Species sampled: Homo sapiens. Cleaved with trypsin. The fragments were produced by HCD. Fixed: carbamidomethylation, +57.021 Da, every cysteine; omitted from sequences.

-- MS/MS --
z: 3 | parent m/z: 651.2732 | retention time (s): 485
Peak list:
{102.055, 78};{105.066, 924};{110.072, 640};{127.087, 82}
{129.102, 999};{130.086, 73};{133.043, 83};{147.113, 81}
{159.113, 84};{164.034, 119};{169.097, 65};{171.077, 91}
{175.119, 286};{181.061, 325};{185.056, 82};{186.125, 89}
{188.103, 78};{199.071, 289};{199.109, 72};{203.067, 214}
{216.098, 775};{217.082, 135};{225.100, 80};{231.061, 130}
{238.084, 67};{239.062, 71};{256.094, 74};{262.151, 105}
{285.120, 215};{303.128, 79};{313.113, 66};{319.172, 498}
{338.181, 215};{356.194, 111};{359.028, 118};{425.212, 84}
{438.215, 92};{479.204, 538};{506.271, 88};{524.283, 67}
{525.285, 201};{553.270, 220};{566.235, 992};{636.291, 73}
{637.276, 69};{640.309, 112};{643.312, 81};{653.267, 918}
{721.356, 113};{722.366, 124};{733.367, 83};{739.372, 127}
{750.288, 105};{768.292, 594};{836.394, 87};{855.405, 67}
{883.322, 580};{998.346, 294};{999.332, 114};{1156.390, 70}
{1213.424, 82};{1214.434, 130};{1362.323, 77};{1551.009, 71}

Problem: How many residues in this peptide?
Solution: The peptide is 19 residues long.

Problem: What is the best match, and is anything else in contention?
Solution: SQSLHSVGGTDDDSSCGSR (99%)

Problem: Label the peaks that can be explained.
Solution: imm H (110.072); imm C(cam) (133.043); y1 (175.119); internal DS-H2O (185.056); a2 (188.103); b2-NH3 (199.071); internal DS (203.067); b2 (216.098); internal TD (217.082); internal HS (225.100); internal DD (231.061); y2 (262.151); b3-H2O (285.120); b3 (303.128); y3 (319.172); internal SLH (338.181); internal SLHS (425.212); y4 (479.204); b5 (553.270); y5 (566.235); b6 (640.309); y6 (653.267); b7-H2O (721.356); b7 (739.372); y7-H2O (750.288); y7 (768.292); b9-NH3 (836.394); y8 (883.322); y9 (998.346)

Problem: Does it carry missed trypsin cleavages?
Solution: None.

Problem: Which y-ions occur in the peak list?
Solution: y1, y2, y3, y4, y5, y6, y7, y8 and y9.